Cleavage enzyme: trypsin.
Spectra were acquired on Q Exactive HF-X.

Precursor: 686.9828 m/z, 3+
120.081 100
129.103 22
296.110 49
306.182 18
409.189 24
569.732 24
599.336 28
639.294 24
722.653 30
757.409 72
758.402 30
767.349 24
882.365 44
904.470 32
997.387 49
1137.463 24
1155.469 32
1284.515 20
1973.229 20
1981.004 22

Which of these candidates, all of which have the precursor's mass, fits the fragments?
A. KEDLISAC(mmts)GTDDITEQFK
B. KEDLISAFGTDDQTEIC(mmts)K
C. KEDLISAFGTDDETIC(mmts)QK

KEDLISAFGTDDQTEIC(mmts)K, candidate B. Count the b and y ions that match: 2 for A, 10 for B and 7 for C.

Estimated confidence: 0.99
Peak assignments: 296.110 y2 | 409.189 y3 | 639.294 y5 | 767.349 y6 | 882.365 y7 | 997.387 y8 | 1155.469 y10 | 599.336 b5 | 757.409 b7 | 904.470 b8 | 129.103 y1-H2O | 1137.463 y10-H2O | 569.732 y10-NH3(2+) | 1284.515 y11-H2O | 120.081 imm(F)